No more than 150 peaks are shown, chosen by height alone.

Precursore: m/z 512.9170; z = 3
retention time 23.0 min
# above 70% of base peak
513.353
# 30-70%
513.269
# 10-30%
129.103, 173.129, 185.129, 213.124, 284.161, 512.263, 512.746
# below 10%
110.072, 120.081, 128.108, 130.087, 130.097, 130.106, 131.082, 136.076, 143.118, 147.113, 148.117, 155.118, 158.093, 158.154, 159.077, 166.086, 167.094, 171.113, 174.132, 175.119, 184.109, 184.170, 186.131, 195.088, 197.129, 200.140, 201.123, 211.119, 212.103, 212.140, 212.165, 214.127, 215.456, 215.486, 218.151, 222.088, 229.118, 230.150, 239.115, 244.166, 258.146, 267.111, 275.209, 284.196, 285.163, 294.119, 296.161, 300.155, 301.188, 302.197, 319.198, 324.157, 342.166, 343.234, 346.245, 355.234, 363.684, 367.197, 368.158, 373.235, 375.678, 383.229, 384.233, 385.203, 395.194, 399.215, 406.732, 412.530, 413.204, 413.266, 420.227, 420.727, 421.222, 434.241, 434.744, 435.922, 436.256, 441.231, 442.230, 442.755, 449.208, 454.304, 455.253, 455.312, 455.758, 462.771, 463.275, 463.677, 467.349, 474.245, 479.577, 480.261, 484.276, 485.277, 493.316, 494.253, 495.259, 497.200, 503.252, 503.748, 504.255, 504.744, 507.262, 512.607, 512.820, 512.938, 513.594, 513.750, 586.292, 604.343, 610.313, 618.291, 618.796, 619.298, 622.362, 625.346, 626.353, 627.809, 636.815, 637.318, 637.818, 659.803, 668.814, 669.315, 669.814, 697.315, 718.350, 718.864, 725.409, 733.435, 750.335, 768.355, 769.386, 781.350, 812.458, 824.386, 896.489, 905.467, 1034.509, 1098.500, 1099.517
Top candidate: TVTHEEAM(ox)EFAKK
Match confidence: 99%
Precursor mass error: +0.1 ppm | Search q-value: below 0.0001 | Organism: Ectocarpus siliculosus | Order not shown by the fragments: H4-E6
Fragment assignments: y1 147.113, y2 275.209, y3 346.245, y4 493.316, y5 622.362, y6 769.386, y6^2 385.203, y10^2 618.291, y10^3 412.530, y11^2 668.814, y12^2 718.350, b2 201.123, b6 697.315, b7 768.355, y1-H2O 129.103, y1-NH3 130.087, y5-H2O 604.343, y10-CH4SO^2 586.292, y11-CH4SO^2 636.815, y11-H2O^2 659.803, b3-H2O 284.161, b4-H2O 421.222, b7-H2O 750.335, b7-H2O^2 375.678, a2 173.129, int. THE 368.158, int. THEE 497.200, H immonium 110.072, F immonium 120.081, y1-H2O+i 130.106, y1+i 148.117, a2+i 174.132, b3-H2O+i 285.163, y10^2+i 618.796, y10^2+2i 619.298, y11-CH4SO^2+i 637.318, y11-CH4SO^2+2i 637.818, y11^2+i 669.315, y11^2+2i 669.814

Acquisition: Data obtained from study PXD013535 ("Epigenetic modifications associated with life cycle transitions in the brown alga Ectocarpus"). Sample from Ectocarpus siliculosus. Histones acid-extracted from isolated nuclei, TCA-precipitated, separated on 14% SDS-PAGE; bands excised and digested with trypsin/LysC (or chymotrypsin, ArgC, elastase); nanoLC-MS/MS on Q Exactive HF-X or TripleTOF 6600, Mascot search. Sample details: strain: Ec32; material: histones from isolated nuclei; extract: acid-extracted histones, SDS-PAGE gel band, protease digest. The proteins were cleaved with trypsin. The fragmentation method was HCD, and the measurements were made on Q Exactive HF-X.